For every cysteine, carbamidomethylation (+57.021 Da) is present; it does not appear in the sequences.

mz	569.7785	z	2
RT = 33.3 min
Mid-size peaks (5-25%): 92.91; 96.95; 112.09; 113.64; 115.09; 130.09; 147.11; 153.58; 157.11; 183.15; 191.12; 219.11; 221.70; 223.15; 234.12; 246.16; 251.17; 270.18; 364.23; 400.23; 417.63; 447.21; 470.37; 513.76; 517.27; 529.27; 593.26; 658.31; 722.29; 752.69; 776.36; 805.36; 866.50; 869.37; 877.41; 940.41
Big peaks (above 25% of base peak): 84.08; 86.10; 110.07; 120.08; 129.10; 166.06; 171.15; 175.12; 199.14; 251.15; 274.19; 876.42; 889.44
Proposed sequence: VVAFEEAM[Oxidation]AR (99%)
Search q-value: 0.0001 | Source protein: Pleiotropic regulatory protein (degT, A0A0K2GGR5) | Position in protein: 38-47 | Protein's organism: Nitrospira moscoviensis | Residues whose order the peaks leave open: E6-M8
Assignments: {"y_1 +R": 175.12, "y_2 +A": 246.16, "y_5 +EAM[Oxidation]": 593.26, "y_6 +E": 722.29, "y_7 +F": 869.37, "y_8 +A": 940.41, "b_2 +VV": 199.14, "b_3 +A": 270.18, "y_1-H2O": 157.11, "y_4-CH4SO": 400.23, "y_5-CH4SO": 529.27, "y_6-CH4SO": 658.31, "y_8-CH4SO": 876.42, "a_2": 171.15, "immonium R-NH3": 112.09, "immonium F": 120.08}

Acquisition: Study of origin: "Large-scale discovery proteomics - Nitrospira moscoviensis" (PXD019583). Organism(s): Nitrospira moscoviensis. Conditions of this sample: run type: fraction series; strain: M-1; genome: NZ_CP011801.1; material: cells; medium: NOB mineral salts medium with nitrite; setting: membrane bioreactor, steady state; extract: soluble protein fraction, high pH reversed-phase fractionated; fraction: high pH fraction 4. Digestion protease: trypsin. Instrument | Q Exactive.